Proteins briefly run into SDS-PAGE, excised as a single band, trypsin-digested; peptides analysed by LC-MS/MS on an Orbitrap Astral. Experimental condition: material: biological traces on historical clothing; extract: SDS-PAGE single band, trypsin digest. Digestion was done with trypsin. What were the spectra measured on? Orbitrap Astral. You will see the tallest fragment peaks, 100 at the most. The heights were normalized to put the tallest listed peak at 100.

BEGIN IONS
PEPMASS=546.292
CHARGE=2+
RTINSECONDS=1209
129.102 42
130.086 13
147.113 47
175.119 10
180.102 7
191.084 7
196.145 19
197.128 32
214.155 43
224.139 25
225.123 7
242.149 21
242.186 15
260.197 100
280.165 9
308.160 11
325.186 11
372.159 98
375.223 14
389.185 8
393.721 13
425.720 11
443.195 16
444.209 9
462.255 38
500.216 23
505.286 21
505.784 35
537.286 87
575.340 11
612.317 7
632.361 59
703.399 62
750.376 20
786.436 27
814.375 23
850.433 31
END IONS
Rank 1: QLM[Oxidation]AGISDLK (99%)
Chemical formula: C46H82N12O16S; Explained intensity: 82%; Backbone bonds with an ion: 8 of 9; Measured neutral mass: 1090.569 Da; Residues whose order the peaks leave open: Q1-L2
Fragment matches: y1-H2O at 129.102; y1-NH3 at 130.086; y1 at 147.113; a2 at 214.155; b2-H2O at 224.139; b2-NH3 at 225.123; b2 at 242.149; y2-H2O at 242.186; y2 at 260.197; b3-CH4SO at 325.186; b3-NH3 at 372.159; y3 at 375.223; b3 at 389.185; y8-CH4SO++ at 393.721; y8++ at 425.720; b4-NH3 at 443.195; y4 at 462.255; b5-NH3 at 500.216; precursor-H2O++ at 537.286; y5 at 575.340; b6-H2O at 612.317; y6 at 632.361; y7 at 703.399; y8-CH4SO at 786.436; b8-H2O at 814.375; y8 at 850.433